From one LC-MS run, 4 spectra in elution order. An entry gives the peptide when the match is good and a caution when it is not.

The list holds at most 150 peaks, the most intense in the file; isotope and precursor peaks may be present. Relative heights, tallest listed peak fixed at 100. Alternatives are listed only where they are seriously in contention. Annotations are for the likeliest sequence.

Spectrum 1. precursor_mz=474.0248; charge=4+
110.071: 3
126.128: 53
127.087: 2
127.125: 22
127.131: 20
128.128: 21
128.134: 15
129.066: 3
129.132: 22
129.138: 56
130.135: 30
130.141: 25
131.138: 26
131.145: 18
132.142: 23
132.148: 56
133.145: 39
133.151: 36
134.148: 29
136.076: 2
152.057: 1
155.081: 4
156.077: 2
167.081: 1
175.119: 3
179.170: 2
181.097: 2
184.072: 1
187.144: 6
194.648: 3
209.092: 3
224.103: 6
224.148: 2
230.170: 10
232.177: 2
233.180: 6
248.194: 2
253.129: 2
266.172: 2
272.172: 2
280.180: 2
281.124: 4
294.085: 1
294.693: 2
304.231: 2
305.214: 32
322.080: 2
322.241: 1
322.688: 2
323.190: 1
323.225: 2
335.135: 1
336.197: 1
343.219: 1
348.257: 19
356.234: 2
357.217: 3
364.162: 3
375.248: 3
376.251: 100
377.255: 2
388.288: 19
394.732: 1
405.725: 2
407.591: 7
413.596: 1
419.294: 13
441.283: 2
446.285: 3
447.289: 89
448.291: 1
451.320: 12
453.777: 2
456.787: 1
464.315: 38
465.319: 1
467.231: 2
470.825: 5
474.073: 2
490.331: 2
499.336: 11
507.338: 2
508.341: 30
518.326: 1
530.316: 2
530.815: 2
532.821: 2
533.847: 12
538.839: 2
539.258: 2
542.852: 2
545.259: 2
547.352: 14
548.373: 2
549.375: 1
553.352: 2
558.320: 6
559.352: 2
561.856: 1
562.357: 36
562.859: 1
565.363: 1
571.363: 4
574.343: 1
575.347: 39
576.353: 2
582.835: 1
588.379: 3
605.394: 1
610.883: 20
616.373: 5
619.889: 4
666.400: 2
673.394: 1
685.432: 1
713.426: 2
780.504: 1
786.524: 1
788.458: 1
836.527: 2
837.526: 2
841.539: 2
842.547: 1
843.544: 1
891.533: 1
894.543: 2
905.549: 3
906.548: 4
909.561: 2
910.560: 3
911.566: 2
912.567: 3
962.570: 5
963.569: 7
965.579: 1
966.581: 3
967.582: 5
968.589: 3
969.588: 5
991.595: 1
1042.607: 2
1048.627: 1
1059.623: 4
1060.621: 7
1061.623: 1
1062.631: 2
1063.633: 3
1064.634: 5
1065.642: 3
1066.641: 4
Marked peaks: 451.320 [y1 +K(+304.21)], 508.341 [y2 +G], 470.825 [y3²⁺ +K(+304.21)], 499.336 [y4²⁺ +G], 582.835 [y5²⁺ +S(+79.97)], 376.251 [b1 +(+304.21)-A], 447.289 [b2 +A], 575.347 [b3 +Q], 490.331 [y2-H2O], 533.847 [y5-H3PO4²⁺], 562.357 [y6-H3PO4²⁺], 610.883 [y7-H3PO4²⁺], 558.320 [b3-NH3], 348.257 [a1], 419.294 [a2], 547.352 [a3], 127.087 [int. PG-CO], 155.081 [int. PG], 322.080 [int. PGS(+79.97)], 305.214 [whole tag], 126.128 [reporter ion], 127.125 [reporter ion], 127.131 [reporter ion], 128.128 [reporter ion], 128.134 [reporter ion], 129.132 [reporter ion], 129.138 [reporter ion], 130.135 [reporter ion], 130.141 [reporter ion], 131.138 [reporter ion], 131.145 [reporter ion], 132.142 [reporter ion], 132.148 [reporter ion], 133.145 [reporter ion], 133.151 [reporter ion], 134.148 [reporter ion], 377.255 [b1 iso1], 448.291 [b2 iso1], 562.859 [y6-H3PO4²⁺ iso1], 576.353 [b3 iso1]
Best match: (+304.21)-AAQPGS(+79.97)GK(+304.21)GK(+304.21) - 0.99
Mods: a TMTpro tag on the N-terminus, phosphorylation on S6, a TMTpro tag on K8 and a TMTpro tag on K10
Theoretical neutral mass: 1892.0702 Da
Precursor mass error: -0.1 ppm
Matched intensity: 75%
Protein: Lupus La protein (SSB, P05455)

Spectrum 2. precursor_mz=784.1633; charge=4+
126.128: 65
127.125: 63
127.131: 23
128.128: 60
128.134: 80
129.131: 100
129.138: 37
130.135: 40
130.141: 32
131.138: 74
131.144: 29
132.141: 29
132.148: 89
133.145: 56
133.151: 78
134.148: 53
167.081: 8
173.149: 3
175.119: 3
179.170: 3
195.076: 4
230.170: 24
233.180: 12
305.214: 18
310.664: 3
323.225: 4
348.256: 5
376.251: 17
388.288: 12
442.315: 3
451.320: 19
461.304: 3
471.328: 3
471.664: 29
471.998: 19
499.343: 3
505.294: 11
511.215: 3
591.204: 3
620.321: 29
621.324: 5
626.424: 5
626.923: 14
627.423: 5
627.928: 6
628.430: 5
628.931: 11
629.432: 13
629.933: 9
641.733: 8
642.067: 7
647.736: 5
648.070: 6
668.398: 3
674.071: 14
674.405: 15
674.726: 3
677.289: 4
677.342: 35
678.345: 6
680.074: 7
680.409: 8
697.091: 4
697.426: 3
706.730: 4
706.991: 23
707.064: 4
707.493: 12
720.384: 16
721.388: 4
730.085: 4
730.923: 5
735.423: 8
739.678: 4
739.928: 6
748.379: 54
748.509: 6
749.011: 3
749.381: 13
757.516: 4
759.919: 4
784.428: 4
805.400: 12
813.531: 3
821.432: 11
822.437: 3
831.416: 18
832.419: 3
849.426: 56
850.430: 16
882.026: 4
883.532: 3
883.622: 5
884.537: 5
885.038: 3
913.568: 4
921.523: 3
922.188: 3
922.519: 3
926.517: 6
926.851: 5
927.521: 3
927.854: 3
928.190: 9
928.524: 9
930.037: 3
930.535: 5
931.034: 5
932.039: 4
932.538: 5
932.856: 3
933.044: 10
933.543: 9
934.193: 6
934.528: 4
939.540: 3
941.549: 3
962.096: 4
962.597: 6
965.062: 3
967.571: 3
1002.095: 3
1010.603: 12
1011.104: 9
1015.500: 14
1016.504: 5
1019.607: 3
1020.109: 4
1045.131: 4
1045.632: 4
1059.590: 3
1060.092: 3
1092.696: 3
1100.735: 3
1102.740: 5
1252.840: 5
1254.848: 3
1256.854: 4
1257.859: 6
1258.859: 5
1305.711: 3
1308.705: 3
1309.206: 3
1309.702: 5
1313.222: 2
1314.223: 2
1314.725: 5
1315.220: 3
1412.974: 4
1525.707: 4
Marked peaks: 451.320 [y1 +K(+304.21)], 883.622 [y2 +K(+304.21)], 442.315 [y2²⁺], 1412.974 [y4 +PK(+304.21)], 706.991 [y4²⁺], 471.664 [y4³⁺], 376.251 [b1 +(+304.21)-A], 505.294 [b2 +E], 620.321 [b3 +D], 677.342 [b4 +G], 748.379 [b5 +A], 849.426 [b6 +T], 748.509 [y5-H3PO4²⁺], 913.568 [y8-H3PO4²⁺], 962.096 [y9-H3PO4²⁺], 831.416 [b6-H2O], 1015.500 [b8-H3PO4], 348.256 [a1], 720.384 [a5], 821.432 [a6], 305.214 [whole tag], 126.128 [reporter ion], 127.125 [reporter ion], 127.131 [reporter ion], 128.128 [reporter ion], 128.134 [reporter ion], 129.131 [reporter ion], 129.138 [reporter ion], 130.135 [reporter ion], 130.141 [reporter ion], 131.138 [reporter ion], 131.144 [reporter ion], 132.141 [reporter ion], 132.148 [reporter ion], 133.145 [reporter ion], 133.151 [reporter ion], 134.148 [reporter ion], 471.998 [y4³⁺ iso1], 621.324 [b3 iso1], 678.345 [b4 iso1], 707.493 [y4²⁺ iso1], 721.388 [a5 iso1], 749.011 [y5-H3PO4²⁺ iso1], 749.381 [b5 iso1], 822.437 [a6 iso1], 832.419 [b6-H2O iso1], 850.430 [b6 iso1], 962.597 [y9-H3PO4²⁺ iso1], 1016.504 [b8-H3PO4 iso1]
Best match: (+304.21)-AEDGATPS(+79.97)PSNET(+79.97)PK(+304.21)K(+304.21)K(+304.21) - 0.60; alternatively (+304.21)-AEDGATPS(+79.97)PS(+79.97)NETPK(+304.21)K(+304.21)K(+304.21) - 0.35
Positional isomers that this scan does not fully resolve.
Protein: Myristoylated alanine-rich C-kinase substrate (MARCKS, P29966)

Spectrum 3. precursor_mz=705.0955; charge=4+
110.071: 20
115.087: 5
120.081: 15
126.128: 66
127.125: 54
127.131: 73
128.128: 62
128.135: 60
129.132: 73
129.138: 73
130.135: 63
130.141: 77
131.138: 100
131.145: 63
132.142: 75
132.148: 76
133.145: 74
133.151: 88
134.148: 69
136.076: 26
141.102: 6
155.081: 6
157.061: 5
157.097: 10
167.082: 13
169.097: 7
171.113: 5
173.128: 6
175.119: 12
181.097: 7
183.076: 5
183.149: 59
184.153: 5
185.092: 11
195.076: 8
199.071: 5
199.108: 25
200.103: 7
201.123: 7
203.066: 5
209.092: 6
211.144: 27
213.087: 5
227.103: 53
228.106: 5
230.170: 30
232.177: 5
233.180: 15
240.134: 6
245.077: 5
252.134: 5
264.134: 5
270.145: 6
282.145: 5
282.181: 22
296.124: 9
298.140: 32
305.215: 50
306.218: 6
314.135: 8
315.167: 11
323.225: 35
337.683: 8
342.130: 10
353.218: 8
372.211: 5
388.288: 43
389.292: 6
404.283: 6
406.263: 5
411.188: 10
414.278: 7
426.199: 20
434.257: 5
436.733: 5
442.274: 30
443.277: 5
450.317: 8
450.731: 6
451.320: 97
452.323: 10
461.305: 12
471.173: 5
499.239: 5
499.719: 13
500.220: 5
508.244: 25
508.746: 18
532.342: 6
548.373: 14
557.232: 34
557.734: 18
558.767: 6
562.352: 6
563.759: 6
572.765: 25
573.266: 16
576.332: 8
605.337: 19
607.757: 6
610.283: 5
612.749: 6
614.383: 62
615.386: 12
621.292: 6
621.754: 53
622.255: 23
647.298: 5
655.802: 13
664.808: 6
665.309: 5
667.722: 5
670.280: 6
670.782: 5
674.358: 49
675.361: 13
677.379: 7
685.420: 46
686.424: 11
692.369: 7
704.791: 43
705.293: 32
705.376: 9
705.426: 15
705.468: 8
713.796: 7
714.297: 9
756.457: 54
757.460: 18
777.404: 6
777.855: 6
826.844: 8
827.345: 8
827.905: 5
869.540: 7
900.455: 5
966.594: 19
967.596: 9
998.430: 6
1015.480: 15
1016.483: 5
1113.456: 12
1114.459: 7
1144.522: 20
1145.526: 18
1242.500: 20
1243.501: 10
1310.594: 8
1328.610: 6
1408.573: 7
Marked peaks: 451.320 [y1 +K(+304.21)], 614.383 [y2 +Y], 685.420 [y3 +A], 756.457 [y4 +A], 869.540 [y5 +I], 966.594 [y6 +P], 442.274 [b1 +(+304.21)-H], 605.337 [b2 +Y], 998.430 [b5 +S(+79.97)PE], 499.719 [b5²⁺], 1113.456 [b6 +D], 557.232 [b6²⁺], 1242.500 [b7 +E], 621.754 [b7²⁺], 670.280 [b8²⁺ +P], 713.796 [b9²⁺ +S], 826.844 [b11²⁺ +PE], 674.358 [b3-H3PO4], 337.683 [b3-H3PO4²⁺], 900.455 [b5-H3PO4], 450.731 [b5-H3PO4²⁺], 1015.480 [b6-H3PO4], 508.244 [b6-H3PO4²⁺], 1144.522 [b7-H3PO4], 572.765 [b7-H3PO4²⁺], 612.749 [b7-H2O²⁺], 621.292 [b8-H3PO4²⁺], 1328.610 [b9-H3PO4], 1408.573 [b9-H2O], 664.808 [b9-H3PO4²⁺], 777.855 [b11-H3PO4²⁺], 414.278 [a1], 157.097 [int. PS-CO], 167.082 [int. PS-H2O], 183.149 [int. PI-CO], 185.092 [int. PS], 199.108 [int. PE-CO], 200.103 [int. AQ], 209.092 [int. PE-H2O], 211.144 [int. PI], 227.103 [int. PE], 245.077 [int. ED], 264.134 [int. PSP-H2O], 282.145 [int. PSP], 282.181 [int. PIA], 296.124 [int. EPS-H2O], 298.140 [int. PEA], 314.135 [int. EPS], 342.130 [int. PED], 353.218 [int. PIAA], 411.188 [int. EPSP], 426.199 [int. PEAQ], 471.173 [int. PEDE], 610.283 [int. PSPEAQ], 110.071 [immonium H], 136.076 [immonium Y], 305.215 [whole tag], 126.128 [reporter ion], 127.125 [reporter ion], 127.131 [reporter ion], 128.128 [reporter ion], 128.135 [reporter ion], 129.132 [reporter ion], 129.138 [reporter ion], 130.135 [reporter ion], 130.141 [reporter ion], 131.138 [reporter ion], 131.145 [reporter ion], 132.142 [reporter ion], 132.148 [reporter ion], 133.145 [reporter ion], 133.151 [reporter ion], 134.148 [reporter ion], 184.153 [int. PI-CO iso1], 228.106 [int. PE iso1], 306.218 [whole tag iso1], 443.277 [b1 iso1], 452.323 [y1 iso1], 500.220 [b5²⁺ iso1], 508.746 [b6-H3PO4²⁺ iso1], 557.734 [b6²⁺ iso1], 573.266 [b7-H3PO4²⁺ iso1], 615.386 [y2 iso1], 622.255 [b7²⁺ iso1], 665.309 [b9-H3PO4²⁺ iso1], 670.782 [b8²⁺ iso1], 675.361 [b3-H3PO4 iso1], 686.424 [y3 iso1], 714.297 [b9²⁺ iso1], 757.460 [y4 iso1], 827.345 [b11²⁺ iso1], 967.596 [y6 iso1], 1016.483 [b6-H3PO4 iso1], 1114.459 [b6 iso1], 1145.526 [b7-H3PO4 iso1], 1243.501 [b7 iso1]
Best match: (+304.21)-HYS(+79.97)PEDEPSPEAQPIAAYK(+304.21) - 0.99
Mods: a TMTpro tag on the N-terminus, phosphorylation on S3 and a TMTpro tag on K19
Theoretical neutral mass: 2816.3555 Da
Precursor mass error: -0.9 ppm
Matched intensity: 83%
Protein: Uncharacterized protein FLJ45252 (Q6ZSR9)

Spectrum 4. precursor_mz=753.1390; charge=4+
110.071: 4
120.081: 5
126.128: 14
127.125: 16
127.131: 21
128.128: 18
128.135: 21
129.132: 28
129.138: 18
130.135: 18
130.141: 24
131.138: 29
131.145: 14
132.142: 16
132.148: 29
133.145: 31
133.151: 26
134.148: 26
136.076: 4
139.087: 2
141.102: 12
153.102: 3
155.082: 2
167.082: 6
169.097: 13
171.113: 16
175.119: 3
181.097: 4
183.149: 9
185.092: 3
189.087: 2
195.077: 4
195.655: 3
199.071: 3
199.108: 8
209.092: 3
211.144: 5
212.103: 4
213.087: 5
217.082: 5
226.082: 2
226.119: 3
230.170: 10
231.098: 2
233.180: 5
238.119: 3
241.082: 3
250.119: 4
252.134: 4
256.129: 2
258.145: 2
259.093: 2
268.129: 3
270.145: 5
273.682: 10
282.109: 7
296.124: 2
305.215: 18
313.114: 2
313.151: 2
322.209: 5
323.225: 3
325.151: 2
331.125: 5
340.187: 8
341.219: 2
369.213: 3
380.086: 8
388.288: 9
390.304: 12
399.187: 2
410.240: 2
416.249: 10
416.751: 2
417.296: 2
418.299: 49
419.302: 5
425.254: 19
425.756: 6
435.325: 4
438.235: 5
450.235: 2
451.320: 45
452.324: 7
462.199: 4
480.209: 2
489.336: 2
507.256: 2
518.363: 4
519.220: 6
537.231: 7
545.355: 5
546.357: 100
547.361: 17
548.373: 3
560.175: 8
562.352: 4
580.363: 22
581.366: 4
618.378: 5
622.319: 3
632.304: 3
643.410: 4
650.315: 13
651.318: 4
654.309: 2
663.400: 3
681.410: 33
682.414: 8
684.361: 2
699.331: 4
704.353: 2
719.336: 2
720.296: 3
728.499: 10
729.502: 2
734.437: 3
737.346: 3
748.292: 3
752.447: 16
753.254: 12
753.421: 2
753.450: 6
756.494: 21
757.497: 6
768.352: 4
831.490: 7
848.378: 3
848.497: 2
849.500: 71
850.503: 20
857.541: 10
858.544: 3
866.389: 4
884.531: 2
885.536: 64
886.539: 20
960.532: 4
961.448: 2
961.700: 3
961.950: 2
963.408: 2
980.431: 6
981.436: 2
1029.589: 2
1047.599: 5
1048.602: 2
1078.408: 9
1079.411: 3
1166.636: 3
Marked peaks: 451.320 [y1 +K(+304.21)], 580.363 [y2 +E], 681.410 [y3 +T], 849.500 [y5 +PA], 425.254 [y5²⁺], 1047.599 [y7 +PT], 418.299 [b1 +(+304.21)-I], 546.357 [b2 +Q], 643.410 [b3 +P], 756.494 [b4 +L], 885.536 [b5 +E], 562.352 [y2-H2O], 663.400 [y3-H2O], 734.437 [y4-H2O], 831.490 [y5-H2O], 416.249 [y5-H2O²⁺], 1029.589 [y7-H2O], 1166.636 [b8-H3PO4], 390.304 [a1], 518.363 [a2], 728.499 [a4], 857.541 [a5], 141.102 [int. PA-CO], 169.097 [int. PA], 171.113 [int. GL], 181.097 [int. PT-H2O], 183.149 [int. PL-CO], 185.092 [int. PD-CO], 189.087 [int. SE-CO], 199.071 [int. SE-H2O], 199.108 [int. PT], 211.144 [int. PL], 212.103 [int. NP], 213.087 [int. PD], 217.082 [int. SE], 226.119 [int. QP], 231.098 [int. TE], 238.119 [int. PTG-H2O], 252.134 [int. TPA-H2O], 256.129 [int. PTG], 258.145 [int. GLS], 270.145 [int. TPA], 313.114 [int. SEN-H2O], 313.151 [int. NPT], 331.125 [int. SEN], 340.187 [int. PLE], 369.213 [int. PTGL], 380.086 [int. PDS(+79.97)], 399.187 [int. PATE], 305.215 [whole tag], 126.128 [reporter ion], 127.125 [reporter ion], 127.131 [reporter ion], 128.128 [reporter ion], 128.135 [reporter ion], 129.132 [reporter ion], 129.138 [reporter ion], 130.135 [reporter ion], 130.141 [reporter ion], 131.138 [reporter ion], 131.145 [reporter ion], 132.142 [reporter ion], 132.148 [reporter ion], 133.145 [reporter ion], 133.151 [reporter ion], 134.148 [reporter ion], 416.751 [y5-H2O²⁺ iso1], 419.302 [b1 iso1], 425.756 [y5²⁺ iso1], 452.324 [y1 iso1], 547.361 [b2 iso1], 581.366 [y2 iso1], 682.414 [y3 iso1], 729.502 [a4 iso1], 757.497 [b4 iso1], 850.503 [y5 iso1], 858.544 [a5 iso1], 886.539 [b5 iso1], 1048.602 [y7 iso1]
Best match: (+304.21)-IQPLEPDS(+79.97)PTGLSENPTPATEK(+304.21) - 0.85; alternatively (+304.21)-IQPLEPDSPTGLS(+79.97)ENPTPATEK(+304.21) - 0.10; alternatively (+304.21)-IQPLEPDSPT(+79.97)GLSENPTPATEK(+304.21) - 0.05
Positional isomers that this scan does not fully resolve.
Mods: a TMTpro tag on the N-terminus, phosphorylation on S8 and a TMTpro tag on K22
Theoretical neutral mass: 3008.5241 Da
Precursor mass error: +0.9 ppm
Matched intensity: 79%
Protein: Zinc finger and BTB domain-containing protein 21 (ZBTB21, Q9ULJ3)

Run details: The sample was sourced from Homo sapiens. The sample: material: cortical organoids. The digest was prepared with trypsin. Note that the data were acquired on Orbitrap Fusion Lumos with HCD fragmentation.